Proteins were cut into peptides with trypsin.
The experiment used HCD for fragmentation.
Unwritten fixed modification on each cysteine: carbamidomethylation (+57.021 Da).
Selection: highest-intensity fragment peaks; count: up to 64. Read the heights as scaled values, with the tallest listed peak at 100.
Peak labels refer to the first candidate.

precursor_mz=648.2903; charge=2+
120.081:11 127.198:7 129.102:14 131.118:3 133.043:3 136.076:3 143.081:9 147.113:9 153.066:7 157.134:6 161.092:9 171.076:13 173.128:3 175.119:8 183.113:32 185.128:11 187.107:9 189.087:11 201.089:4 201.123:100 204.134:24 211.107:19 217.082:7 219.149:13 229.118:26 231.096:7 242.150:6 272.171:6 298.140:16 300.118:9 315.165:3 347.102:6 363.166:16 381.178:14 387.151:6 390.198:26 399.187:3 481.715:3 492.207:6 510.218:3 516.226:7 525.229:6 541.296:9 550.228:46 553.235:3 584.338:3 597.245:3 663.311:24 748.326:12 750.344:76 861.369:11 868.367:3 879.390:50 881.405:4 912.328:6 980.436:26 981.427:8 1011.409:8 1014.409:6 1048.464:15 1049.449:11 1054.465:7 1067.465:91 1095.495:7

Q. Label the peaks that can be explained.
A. y1-H2O 129.10, immonium C(cam) 133.04, y1 147.11, int(ST-CO) 161.09, int(ST-H2O) 171.08, y2-NH3 187.11, int(ST) 189.09, a2 201.12, y2 204.13, b2-H2O 211.11, int(ES) 217.08, b2 229.12, int(TE) 231.10, b3-H2O 298.14, y3-H2O 315.17, int(CGE) 347.10, y4 390.20, b4-H2O 399.19, y9-H2O++ 481.72, y10-H2O++ 525.23, y5 550.23, y6 663.31, y7 750.34, y8-H2O 861.37, y8 879.39, y9 980.44, y10-H2O 1049.45, y10 1067.47

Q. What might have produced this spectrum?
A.
- EVSTESICGEGK (confidence 0.99)

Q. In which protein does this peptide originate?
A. Nucleoredoxin (nxn, A0A2B4S5L1), residues 20 to 31.

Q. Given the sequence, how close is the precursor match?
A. The mass error is -3.9 ppm, as the calculated m/z is 648.2928.